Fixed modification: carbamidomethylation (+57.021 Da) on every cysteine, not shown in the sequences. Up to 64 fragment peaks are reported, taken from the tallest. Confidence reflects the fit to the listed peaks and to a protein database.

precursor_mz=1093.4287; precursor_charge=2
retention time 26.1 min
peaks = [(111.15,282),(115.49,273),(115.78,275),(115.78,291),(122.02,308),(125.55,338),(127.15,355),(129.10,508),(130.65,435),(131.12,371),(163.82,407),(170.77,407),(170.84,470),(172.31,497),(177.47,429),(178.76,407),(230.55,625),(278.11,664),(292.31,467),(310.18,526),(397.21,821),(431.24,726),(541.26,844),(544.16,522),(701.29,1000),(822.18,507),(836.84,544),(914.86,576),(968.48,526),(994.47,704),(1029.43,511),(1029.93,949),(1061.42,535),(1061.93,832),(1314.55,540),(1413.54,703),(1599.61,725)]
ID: KGCISM(ox)DCCPM(ox)LCGSSYK
Est. probability: 0.60
Measured neutral mass: 2184.843 Da
Assignments:
701.29  y6
541.26  y5
1061.93  parent-CH4SO^2+ iso1
397.21  y3
994.47  y9-CH4SO
1061.42  parent-CH4SO^2+
310.18  y2
129.10  y1-H2O

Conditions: The sample analysed here came from Prevotella intermedia ATCC 25611 = DSM 20706. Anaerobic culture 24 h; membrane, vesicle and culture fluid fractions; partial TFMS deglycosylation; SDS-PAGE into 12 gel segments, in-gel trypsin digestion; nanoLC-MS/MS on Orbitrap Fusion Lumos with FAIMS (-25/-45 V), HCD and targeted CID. The digesting enzyme was trypsin. Instrument: Orbitrap Fusion Lumos.